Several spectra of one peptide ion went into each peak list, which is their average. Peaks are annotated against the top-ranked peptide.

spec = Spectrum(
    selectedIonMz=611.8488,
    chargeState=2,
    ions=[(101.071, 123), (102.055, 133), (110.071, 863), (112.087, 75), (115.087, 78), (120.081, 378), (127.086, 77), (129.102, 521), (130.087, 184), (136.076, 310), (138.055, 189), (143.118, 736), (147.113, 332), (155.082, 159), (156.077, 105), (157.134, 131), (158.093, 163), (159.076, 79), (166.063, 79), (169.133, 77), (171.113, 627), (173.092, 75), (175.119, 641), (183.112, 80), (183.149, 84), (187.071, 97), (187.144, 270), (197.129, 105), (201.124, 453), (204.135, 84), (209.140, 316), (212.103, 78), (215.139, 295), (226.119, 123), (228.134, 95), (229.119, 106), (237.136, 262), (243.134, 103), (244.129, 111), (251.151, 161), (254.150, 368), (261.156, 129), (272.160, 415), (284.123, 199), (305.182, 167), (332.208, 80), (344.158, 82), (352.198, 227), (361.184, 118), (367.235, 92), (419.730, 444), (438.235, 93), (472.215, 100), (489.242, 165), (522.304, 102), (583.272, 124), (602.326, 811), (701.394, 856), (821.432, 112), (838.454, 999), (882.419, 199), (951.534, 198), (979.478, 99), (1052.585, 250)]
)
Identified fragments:
y1+ +R: 175.12
y3+ +GE: 361.18
y4+ +Q: 489.24
y5+ +L: 602.33
y6+ +V: 701.39
y7+ +H: 838.45
y7++: 419.73
y8+ +I: 951.53
y9+ +T: 1052.59
b2+ +AV: 171.11
b3+ +T: 272.16
b5+ +IH: 522.30
y1-NH3+: 158.09
y3-NH3+: 344.16
y4-NH3+: 472.22
y7-NH3+: 821.43
b3-H2O+: 254.15
b4-H2O+: 367.24
a2+: 143.12
internal GE-CO: 159.08
internal VT-H2O: 183.11
internal GE: 187.07
internal TI-CO: 187.14
internal TI-H2O: 197.13
internal VT: 201.12
internal HV-CO: 209.14
internal TI: 215.14
internal HV: 237.14
internal IH: 251.15
internal TIH: 352.20
Imm-Q: 101.07
Imm-E: 102.06
Imm-H: 110.07
Imm-R-NH3: 112.09
Peptide call: AVTIHVLQGER
How sure: 0.99
Modified residues: none | Elemental formula: C53H91N17O16 | Theoretical neutral mass: 1221.6830 Da | Intensity explained: 70% | Backbone bonds with an ion: 8 of 10 | Protein match: Chaperone protein DnaK (dnaK, P0A6Y8) | Location: 435-445 | Protein's organism: Escherichia coli

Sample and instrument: Organism of origin: Escherichia coli. Frag. method: HCD.